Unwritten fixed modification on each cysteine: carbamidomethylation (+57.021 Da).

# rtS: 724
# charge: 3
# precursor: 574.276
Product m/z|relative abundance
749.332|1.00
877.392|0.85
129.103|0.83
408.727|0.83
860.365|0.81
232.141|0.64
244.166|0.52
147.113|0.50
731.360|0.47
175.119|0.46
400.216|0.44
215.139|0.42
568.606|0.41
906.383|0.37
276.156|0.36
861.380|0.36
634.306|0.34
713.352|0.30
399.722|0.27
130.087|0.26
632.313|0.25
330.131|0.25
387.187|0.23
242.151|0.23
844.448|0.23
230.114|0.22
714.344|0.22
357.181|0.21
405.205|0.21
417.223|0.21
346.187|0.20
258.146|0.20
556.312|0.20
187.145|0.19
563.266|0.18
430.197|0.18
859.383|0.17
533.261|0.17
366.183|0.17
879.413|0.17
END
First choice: KDKEETIQDTQEEK 90%
Theoretical neutral mass: 1719.8163 Da; Explained intensity: 60%; Bonds covered: 7 of 13; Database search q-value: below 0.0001; From protein: Band 4.1-like protein 2 (Epb41l2, O70318); Order not fixed by the main ion series: K1-T6, Q11-E12
Fragment ions: 129.10 [y1-H2O], 130.09 [y1-NH3], 147.11 [y1], 187.15 [int(TI-CO)], 215.14 [int(TI)], 230.11 [int(TQ)], 242.15 [int(IQ)], 258.15 [y2-H2O], 276.16 [y2], 357.18 [b6-H2O++], 366.18 [b6++], 387.19 [y3-H2O], 430.20 [y7-H2O++], 533.26 [y4], 568.61 [precursor-NH3+++], 634.31 [y5], 713.35 [b6-H2O], 731.36 [b6], 749.33 [y6], 844.45 [b7], 859.38 [y7-H2O], 860.37 [y7-NH3], 877.39 [y7]

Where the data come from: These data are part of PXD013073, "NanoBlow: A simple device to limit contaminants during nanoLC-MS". The sample is from Mus musculus. The sample: material: brain tryptic digest; dose: 100 ng peptide injected. Proteins were proteolysed with trypsin. Fragment spectra were generated by HCD and measured on Q Exactive.